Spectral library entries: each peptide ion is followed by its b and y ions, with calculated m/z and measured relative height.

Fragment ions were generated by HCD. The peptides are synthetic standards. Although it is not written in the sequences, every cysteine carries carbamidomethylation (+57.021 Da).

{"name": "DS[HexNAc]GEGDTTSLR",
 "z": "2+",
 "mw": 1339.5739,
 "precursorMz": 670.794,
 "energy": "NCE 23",
 "mzs": [175.119, 288.203, 375.235, 468.225, 476.283, 577.330, 692.357, 749.379, 878.421, 935.443],
 "intensities": [6, 5, 6, 35, 14, 42, 13, 100, 13, 49],
 "label": ["y1", "y2", "y3", "y9²⁺", "y4", "y5", "y6", "y7", "y8", "y9"]}

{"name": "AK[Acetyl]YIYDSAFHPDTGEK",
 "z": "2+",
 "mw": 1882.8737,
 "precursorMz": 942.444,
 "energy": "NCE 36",
 "mzs": [147.113, 242.150, 333.177, 405.213, 434.225, 549.251, 646.304, 783.363, 930.432, 1088.501, 1203.528, 1366.591, 1479.675, 1642.738],
 "intensities": [3, 100, 7, 49, 24, 7, 60, 12, 7, 10, 10, 13, 7, 2],
 "label": ["y1", "b2", "y3", "b3", "y4", "y5", "y6", "y7", "y8", "y10", "y11", "y12", "y13", "y14"]}

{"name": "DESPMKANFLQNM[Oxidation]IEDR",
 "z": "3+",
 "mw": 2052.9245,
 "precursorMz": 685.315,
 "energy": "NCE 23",
 "mzs": [175.119, 245.077, 290.146, 332.109, 340.158, 397.179, 419.188, 437.192, 461.208, 510.726, 517.750, 532.273, 560.202, 567.268, 591.285, 631.298, 679.308, 688.319, 747.872, 759.334, 761.837, 793.351, 813.392, 818.379, 861.919, 873.377, 905.435, 921.409, 1020.445, 1034.494, 1133.530, 1261.588],
 "intensities": [8, 67, 9, 35, 4, 17, 23, 4, 23, 25, 14, 27, 2, 12, 7, 12, 41, 9, 5, 2, 20, 75, 7, 2, 100, 20, 90, 73, 48, 8, 17, 7],
 "label": ["y1", "b2", "y2", "b3", "y5²⁺", "y6²⁺", "y3", "b8²⁺", "y7²⁺", "b9²⁺", "y8²⁺", "y4", "b5", "b10²⁺", "y9²⁺", "b11²⁺", "y5", "b12²⁺", "y12²⁺", "b7", "b13²⁺", "y6", "y13²⁺", "b14²⁺", "y14²⁺", "b8", "y15²⁺", "y7", "b9", "y8", "b10", "b11"]}

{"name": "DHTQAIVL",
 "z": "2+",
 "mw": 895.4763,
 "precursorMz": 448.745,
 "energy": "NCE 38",
 "mzs": [132.102, 231.170, 241.603, 253.093, 354.141, 482.199, 553.237, 666.321],
 "intensities": [39, 20, 2, 55, 23, 49, 100, 12],
 "label": ["y1", "y2", "b4²⁺", "b2", "b3", "b4", "b5", "b6"]}

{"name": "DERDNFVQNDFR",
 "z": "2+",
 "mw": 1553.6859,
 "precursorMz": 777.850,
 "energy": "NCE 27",
 "mzs": [322.187, 655.815, 720.337, 1233.513],
 "intensities": [80, 7, 100, 53],
 "label": ["y2", "y10²⁺", "y11²⁺", "b10"]}

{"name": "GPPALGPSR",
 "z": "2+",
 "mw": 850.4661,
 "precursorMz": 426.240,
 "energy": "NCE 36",
 "mzs": [155.081, 175.119, 252.134, 323.171, 349.203, 359.204, 397.730, 416.225, 436.255, 529.309, 600.346, 697.399],
 "intensities": [36, 16, 8, 5, 2, 4, 2, 24, 2, 16, 18, 100],
 "label": ["b2", "y1", "b3", "b4", "y7²⁺", "y3", "y8²⁺", "y4", "b5", "y5", "y6", "y7"]}

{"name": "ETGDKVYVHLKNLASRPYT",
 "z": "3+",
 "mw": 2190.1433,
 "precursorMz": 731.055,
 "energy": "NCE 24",
 "mzs": [635.843, 694.352, 921.479],
 "intensities": [50, 50, 100],
 "label": ["b11²⁺", "y6", "y8"]}

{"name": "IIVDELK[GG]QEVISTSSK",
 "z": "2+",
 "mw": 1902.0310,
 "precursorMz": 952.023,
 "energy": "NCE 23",
 "mzs": [147.113, 227.175, 234.145, 321.177, 326.244, 422.225, 441.271, 509.257, 570.313, 622.341, 683.397, 721.409, 731.891, 789.404, 838.939, 850.452, 895.481, 925.535, 978.510, 1053.594, 1182.636, 1220.648, 1281.705, 1333.732, 1394.789, 1462.775, 1577.802, 1582.869],
 "intensities": [4, 23, 9, 26, 12, 15, 12, 86, 25, 45, 22, 22, 10, 48, 100, 30, 42, 38, 73, 17, 18, 47, 26, 19, 42, 10, 16, 6],
 "label": ["y1", "b2", "y2", "y3", "b3", "y4", "b4", "y5", "b5", "y6", "b6", "y7", "y12²⁺", "y13²⁺", "y14²⁺", "y8", "y15²⁺", "b7", "y9", "b8", "b9", "y10", "b10", "y11", "b11", "y12", "y13", "b13"]}

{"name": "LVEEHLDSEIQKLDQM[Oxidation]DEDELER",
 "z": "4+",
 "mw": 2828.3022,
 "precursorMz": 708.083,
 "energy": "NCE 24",
 "mzs": [175.119, 213.160, 304.162, 417.246, 418.711, 526.714, 526.748, 546.288, 583.290, 590.743, 593.304, 608.304, 642.316, 647.320, 648.256, 661.315, 680.658, 704.798, 711.367, 721.388, 723.672, 741.342, 767.909, 768.846, 787.029, 790.358, 825.423, 830.043, 832.875, 836.415, 873.057, 889.452, 905.385, 906.080, 923.447, 953.939, 962.970, 997.455, 1020.483, 1052.490, 1054.968, 1085.004, 1111.510, 1142.518, 1165.573, 1207.039, 1293.632, 1295.506],
 "intensities": [6, 30, 5, 11, 4, 5, 7, 14, 5, 2, 5, 4, 6, 4, 1, 42, 5, 2, 2, 2, 4, 1, 5, 8, 7, 12, 10, 5, 20, 5, 100, 20, 20, 40, 2, 4, 5, 7, 8, 19, 6, 2, 2, 4, 4, 4, 2, 1],
 "label": ["y1", "b2", "y2", "y3", "b7²⁺", "y8²⁺", "b9²⁺", "y4", "b10²⁺", "y9²⁺", "b15³⁺", "b5", "b16³⁺", "b11²⁺", "y10²⁺", "y5", "b17³⁺", "y11²⁺", "b12²⁺", "b6", "b18³⁺", "y18³⁺", "b13²⁺", "y12²⁺", "y19³⁺", "y6", "b14²⁺", "y20³⁺", "y13²⁺", "b7", "y21³⁺", "b15²⁺", "y7", "y22³⁺", "b8", "y15²⁺", "b16²⁺", "y16²⁺", "b17²⁺", "b9", "y17²⁺", "b18²⁺", "y18²⁺", "b19²⁺", "b10", "b20²⁺", "b11", "y10"]}

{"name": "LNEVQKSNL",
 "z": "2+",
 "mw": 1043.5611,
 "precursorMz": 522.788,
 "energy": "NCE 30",
 "mzs": [132.102, 228.134, 246.145, 333.177, 357.177, 456.245, 457.241, 461.272, 466.246, 584.304, 589.330, 688.399, 799.431, 817.441, 913.474, 931.484],
 "intensities": [14, 100, 10, 5, 73, 16, 7, 36, 7, 5, 72, 49, 19, 59, 7, 27],
 "label": ["y1", "b2", "y2", "y3", "b3", "b4", "b8²⁺", "y4", "y8²⁺", "b5", "y5", "y6", "b7", "y7", "b8", "y8"]}

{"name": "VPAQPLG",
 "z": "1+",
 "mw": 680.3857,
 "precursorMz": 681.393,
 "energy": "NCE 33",
 "mzs": [189.123, 197.128, 268.166, 286.176, 396.224, 582.325, 606.361],
 "intensities": [17, 23, 23, 54, 100, 15, 8],
 "label": ["y2", "b2", "b3", "y3", "b4", "y6", "b6"]}

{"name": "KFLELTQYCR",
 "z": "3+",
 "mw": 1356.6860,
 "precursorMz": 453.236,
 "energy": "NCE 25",
 "mzs": [175.119, 249.610, 276.171, 313.639, 335.150, 364.163, 366.718, 389.255, 498.213, 518.297, 626.271, 631.381, 727.319, 732.429, 860.488],
 "intensities": [10, 7, 2, 5, 20, 11, 9, 7, 100, 38, 75, 57, 19, 12, 7],
 "label": ["y1", "y3²⁺", "b2", "y4²⁺", "y2", "y5²⁺", "b6²⁺", "b3", "y3", "b4", "y4", "b5", "y5", "b6", "b7"]}

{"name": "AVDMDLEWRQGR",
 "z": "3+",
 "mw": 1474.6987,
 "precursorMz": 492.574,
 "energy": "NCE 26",
 "mzs": [171.113, 286.140, 351.693, 472.757, 530.270, 595.790, 653.304, 702.838],
 "intensities": [7, 2, 2, 5, 5, 14, 100, 4],
 "label": ["b2", "b3", "y5²⁺", "y7²⁺", "y8²⁺", "y9²⁺", "y10²⁺", "y11²⁺"]}